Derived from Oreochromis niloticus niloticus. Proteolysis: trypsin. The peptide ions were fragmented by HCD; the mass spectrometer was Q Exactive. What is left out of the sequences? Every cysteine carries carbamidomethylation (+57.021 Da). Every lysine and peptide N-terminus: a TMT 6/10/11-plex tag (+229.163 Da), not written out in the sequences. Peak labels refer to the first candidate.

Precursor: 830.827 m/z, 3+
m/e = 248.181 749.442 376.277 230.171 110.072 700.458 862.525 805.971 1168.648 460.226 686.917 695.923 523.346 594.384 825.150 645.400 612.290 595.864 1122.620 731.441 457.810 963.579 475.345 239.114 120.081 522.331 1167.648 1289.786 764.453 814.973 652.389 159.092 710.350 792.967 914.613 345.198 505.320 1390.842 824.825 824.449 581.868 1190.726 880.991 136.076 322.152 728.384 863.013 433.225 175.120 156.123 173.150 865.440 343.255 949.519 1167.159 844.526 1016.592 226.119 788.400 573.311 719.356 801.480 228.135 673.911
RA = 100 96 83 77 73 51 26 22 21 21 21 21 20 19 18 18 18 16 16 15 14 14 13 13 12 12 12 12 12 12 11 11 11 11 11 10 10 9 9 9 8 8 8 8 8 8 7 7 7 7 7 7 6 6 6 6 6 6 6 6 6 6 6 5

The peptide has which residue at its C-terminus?
The residue is lysine (K).

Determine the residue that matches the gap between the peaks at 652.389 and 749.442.
Taking the difference yields 97.053, in agreement with proline (P), residue mass 97.053.

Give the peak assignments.
y_4	749.442
y_1	376.277
intact tag	230.171
Imm-H	110.072
y_5	862.525
b_10-H2O 2+	805.971
b_8-H2O 2+	686.917
b_8 2+	695.923
precursor-NH3 3+	825.150
b_7 2+	645.400
b_6 2+	595.864
b_4 2+	457.810
y_6	963.579
int. TH	239.114
Imm-F	120.081
b_5 2+	522.331
b_7	1289.786
b_9 2+	764.453
b_10 2+	814.973
y_3	652.389
b_4	914.613
y_2	505.320
b_8	1390.842
precursor-H2O 3+	824.825
b_6	1190.726
b_11-NH3 2+	863.013
b_1	343.255

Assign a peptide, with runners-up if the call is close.
LKVDEFVTHTLPFEK
Certainty: very strong, 99%
Other possibilities: -

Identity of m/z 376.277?
Assignment for m/z 376.277: y_1, i.e. the last residue (K), charge 1+.

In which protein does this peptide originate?
S-(hydroxymethyl)glutathione dehydrogenase (LOC100695823, A0A669EI12), residues 361 to 375.

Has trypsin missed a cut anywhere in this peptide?
1, on the C-terminal side of K2.